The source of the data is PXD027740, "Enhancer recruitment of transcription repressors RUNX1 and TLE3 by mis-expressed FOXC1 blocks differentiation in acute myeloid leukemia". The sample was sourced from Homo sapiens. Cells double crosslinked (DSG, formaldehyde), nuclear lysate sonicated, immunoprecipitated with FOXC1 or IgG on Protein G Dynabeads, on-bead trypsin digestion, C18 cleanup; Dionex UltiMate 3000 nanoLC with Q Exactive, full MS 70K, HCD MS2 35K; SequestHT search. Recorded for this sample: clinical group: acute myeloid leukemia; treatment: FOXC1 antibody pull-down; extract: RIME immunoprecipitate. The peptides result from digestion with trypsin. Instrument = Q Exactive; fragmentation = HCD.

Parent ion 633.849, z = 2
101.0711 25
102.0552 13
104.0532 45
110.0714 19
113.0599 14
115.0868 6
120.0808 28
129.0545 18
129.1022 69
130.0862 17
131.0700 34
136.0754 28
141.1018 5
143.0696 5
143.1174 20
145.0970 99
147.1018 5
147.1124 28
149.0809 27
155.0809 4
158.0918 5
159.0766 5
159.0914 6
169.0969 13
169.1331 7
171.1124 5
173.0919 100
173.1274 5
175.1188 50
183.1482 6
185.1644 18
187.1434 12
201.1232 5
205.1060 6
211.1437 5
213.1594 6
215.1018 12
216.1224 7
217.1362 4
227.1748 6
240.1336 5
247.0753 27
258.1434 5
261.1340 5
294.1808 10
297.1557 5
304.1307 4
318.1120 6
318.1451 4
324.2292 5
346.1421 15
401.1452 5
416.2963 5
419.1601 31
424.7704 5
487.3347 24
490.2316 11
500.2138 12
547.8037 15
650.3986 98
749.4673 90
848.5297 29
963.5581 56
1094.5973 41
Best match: TAMDVVYALKR (high)
Modified residues: none
Cleavages seen: 8 of 10
Organism: Homo sapiens
Precursor neutral mass: 1265.683 Da
Assignments: [(104.0532, "imm(M)"), (136.0754, "imm(Y)"), (145.0970, "a2"), (155.0809, "b2-H2O"), (158.0918, "y1-NH3"), (173.0919, "b2"), (175.1188, "y1"), (215.1018, "int DV"), (247.0753, "int MD"), (304.1307, "b3"), (318.1120, "int AMD"), (346.1421, "int MDV"), (401.1452, "b4-H2O"), (416.2963, "y3"), (419.1601, "b4"), (424.7704, "y7++"), (487.3347, "y4"), (500.2138, "b5-H2O"), (547.8037, "y9++"), (650.3986, "y5"), (749.4673, "y6"), (848.5297, "y7"), (963.5581, "y8"), (1094.5973, "y9")]